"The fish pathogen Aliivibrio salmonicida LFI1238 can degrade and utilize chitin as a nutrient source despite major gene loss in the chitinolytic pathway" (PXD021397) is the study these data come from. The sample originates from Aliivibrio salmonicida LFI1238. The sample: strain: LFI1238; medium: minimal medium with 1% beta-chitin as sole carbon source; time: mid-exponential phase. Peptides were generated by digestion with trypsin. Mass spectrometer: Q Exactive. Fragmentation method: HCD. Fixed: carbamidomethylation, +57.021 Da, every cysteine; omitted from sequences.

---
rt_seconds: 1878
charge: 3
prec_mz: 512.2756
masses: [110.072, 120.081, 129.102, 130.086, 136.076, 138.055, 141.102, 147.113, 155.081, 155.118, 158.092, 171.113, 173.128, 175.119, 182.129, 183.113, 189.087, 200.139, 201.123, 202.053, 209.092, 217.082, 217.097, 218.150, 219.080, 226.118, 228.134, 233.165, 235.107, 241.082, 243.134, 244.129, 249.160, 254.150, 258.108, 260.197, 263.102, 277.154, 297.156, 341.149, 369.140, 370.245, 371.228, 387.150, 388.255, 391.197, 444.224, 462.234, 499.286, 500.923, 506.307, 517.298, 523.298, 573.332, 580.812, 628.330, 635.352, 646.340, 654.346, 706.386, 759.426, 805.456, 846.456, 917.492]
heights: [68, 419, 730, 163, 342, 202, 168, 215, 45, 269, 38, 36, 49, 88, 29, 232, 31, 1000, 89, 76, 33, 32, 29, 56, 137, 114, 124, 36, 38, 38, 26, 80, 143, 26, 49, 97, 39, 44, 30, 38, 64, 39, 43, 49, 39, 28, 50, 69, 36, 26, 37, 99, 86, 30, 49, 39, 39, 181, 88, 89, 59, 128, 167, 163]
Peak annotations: 147.113 [y1] | 260.197 [y2] | 388.255 [y3] | 517.298 [y4] | 646.340 [y5] | 759.426 [y6] | 846.456 [y7] | 917.492 [y8] | 523.298 [y9++] | 580.812 [y10++] | 654.346 [y11++] | 228.134 [b2] | 129.102 [y1-H2O] | 130.086 [y1-NH3] | 370.245 [y3-H2O] | 371.228 [y3-NH3] | 499.286 [y4-H2O] | 628.330 [y5-H2O] | 200.139 [a2] | 173.128 [internal-SI-CO] | 183.113 [internal-SI-H2O] | 201.123 [internal-SI] | 235.107 [internal-FD-CO] | 243.134 [internal-IE] | 244.129 [internal-DK] | 258.108 [internal-EQ] | 263.102 [internal-FD] | 369.140 [internal-EEQ-H2O] | 387.150 [internal-EEQ] | 391.197 [internal-FDK] | 462.234 [internal-FDKA] | 120.081 [immonium F]
Match: NIFDKASIEEQLK
P(correct): 99%
PTMs: none; Chemical formula: C68H111N17O23; Precursor mass error: +0.7 ppm; Matched intensity: 65%; Bonds covered: 11 of 12; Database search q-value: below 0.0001; Residues the ladder does not order: N1-I2